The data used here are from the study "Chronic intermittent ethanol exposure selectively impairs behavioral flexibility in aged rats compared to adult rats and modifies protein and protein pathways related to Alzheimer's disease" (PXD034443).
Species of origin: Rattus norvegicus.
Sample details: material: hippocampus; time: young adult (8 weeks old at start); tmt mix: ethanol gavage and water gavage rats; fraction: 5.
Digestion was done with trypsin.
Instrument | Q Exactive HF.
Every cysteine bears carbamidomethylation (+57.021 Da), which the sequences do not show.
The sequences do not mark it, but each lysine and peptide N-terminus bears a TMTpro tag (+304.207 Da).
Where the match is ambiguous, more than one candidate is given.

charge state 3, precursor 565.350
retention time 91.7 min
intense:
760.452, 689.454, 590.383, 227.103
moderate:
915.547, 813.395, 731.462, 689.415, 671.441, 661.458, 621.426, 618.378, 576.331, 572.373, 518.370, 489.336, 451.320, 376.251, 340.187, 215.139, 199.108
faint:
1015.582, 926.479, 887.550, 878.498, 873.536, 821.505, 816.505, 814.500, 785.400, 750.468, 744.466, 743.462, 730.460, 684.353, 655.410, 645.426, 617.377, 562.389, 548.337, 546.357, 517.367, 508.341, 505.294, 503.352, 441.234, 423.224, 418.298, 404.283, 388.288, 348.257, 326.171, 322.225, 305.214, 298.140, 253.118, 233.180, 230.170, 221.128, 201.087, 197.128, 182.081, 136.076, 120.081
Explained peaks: 451.320 [y1], 621.426 [y3], 750.468 [y4], 821.505 [y5], 505.294 [b2], 576.331 [b3], 689.415 [b4], 760.452 [b5], 873.536 [b6], 548.337 [a3], 305.214 [tag ion]
Peptide call: EAALALAEGLK, probability 95%
Modified residues: only the fixed ones
Calculated monoisotopic mass: 1693.0271 Da
Bonds covered: 8 of 10
Precursor neutral mass: 1693.028 Da
Order not shown by the fragments: E1-A2, G9-L10